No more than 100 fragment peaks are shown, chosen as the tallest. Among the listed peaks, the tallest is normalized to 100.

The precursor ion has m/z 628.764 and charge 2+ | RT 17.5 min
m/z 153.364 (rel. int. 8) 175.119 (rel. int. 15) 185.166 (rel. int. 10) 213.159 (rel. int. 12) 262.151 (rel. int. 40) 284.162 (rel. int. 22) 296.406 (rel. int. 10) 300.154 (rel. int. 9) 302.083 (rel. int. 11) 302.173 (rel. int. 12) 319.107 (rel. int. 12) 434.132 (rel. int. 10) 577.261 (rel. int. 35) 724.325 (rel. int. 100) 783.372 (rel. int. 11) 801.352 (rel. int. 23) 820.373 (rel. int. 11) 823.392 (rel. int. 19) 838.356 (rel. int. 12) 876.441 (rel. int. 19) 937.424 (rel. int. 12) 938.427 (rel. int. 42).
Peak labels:
175.119 → y1
262.151 → y2
577.261 → y5
724.325 → y6
823.392 → y7
938.427 → y8
319.107 → b3
434.132 → b4
302.083 → b3-NH3
Best candidate: NGM[Oxidation]DVFEADSR
Certainty: high
Mods: oxidation on M3 | Monoisotopic mass: 1255.5139 Da | Explained intensity: 63% | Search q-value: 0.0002 | Stretches of unproven order: N1-M3, E7-D9

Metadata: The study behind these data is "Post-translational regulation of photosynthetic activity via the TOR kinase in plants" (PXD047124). Organism of origin: Nicotiana benthamiana. Sample conditions: material: leaf; treatment: biotin labelling; extract: streptavidin enrichment of biotinylated proteins. Protease used: trypsin. The peptide ions were fragmented by HCD; the mass spectrometer was Q Exactive.